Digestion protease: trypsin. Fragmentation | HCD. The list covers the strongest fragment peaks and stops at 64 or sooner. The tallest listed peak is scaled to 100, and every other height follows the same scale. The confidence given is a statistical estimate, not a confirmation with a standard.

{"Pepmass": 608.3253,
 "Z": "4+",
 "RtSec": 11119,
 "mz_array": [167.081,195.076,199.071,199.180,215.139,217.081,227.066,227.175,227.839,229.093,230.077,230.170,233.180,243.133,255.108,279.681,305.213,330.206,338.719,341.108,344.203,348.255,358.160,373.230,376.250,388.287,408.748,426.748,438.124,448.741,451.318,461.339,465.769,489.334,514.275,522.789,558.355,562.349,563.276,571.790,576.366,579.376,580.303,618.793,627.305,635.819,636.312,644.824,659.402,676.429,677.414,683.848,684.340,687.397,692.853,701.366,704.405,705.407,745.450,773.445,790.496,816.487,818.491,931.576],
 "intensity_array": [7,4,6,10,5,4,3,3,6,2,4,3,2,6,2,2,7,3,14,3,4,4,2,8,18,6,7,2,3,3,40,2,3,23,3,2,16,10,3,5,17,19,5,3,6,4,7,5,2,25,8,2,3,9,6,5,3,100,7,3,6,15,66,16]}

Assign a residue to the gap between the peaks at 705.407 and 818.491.
The gap comes to 113.084. The residue that fits is leucine or isoleucine (L/I), residue mass 113.084.

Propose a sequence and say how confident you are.
(tmtpro)-AISELIIEDNNAS(ph)PQK(tmtpro) - firm, 99%

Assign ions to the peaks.
705.407 b4, 818.491 b5, 451.318 y1, 676.429 y3, 489.334 b2, 579.376 y2, 376.250 b1, 576.366 b3, 931.576 b6, 558.355 b3-H2O, 816.487 y5-H3PO4, 338.719 y3++, 562.349 y2-NH3, 199.180 int(LI-CO), 687.397 b4-H2O, 677.414 a4, 373.230 y4-H3PO4++, 408.748 y5-H3PO4++, 745.450 y4-H3PO4, 305.213 intact tag, 790.496 a5, 199.071 int(SE-H2O), 243.133 int(EL), 701.366 y10-H3PO4++, 215.139 int(EL-CO), 580.303 y8-H3PO4++, 644.824 y9-H3PO4++, 348.255 a1, 217.081 int(SE), 230.077 int(DN), 330.206 y3-NH3++, 227.175 int(LI), 465.769 y6-H3PO4++, 659.402 y3-NH3, 522.789 y7-H3PO4++, 229.093 int(NN), 461.339 a2, 358.160 int(IED)

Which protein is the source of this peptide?
Telomere-associated protein RIF1 (RIF1, Q5UIP0), residues 2132 to 2147.

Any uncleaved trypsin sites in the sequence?
No site was missed.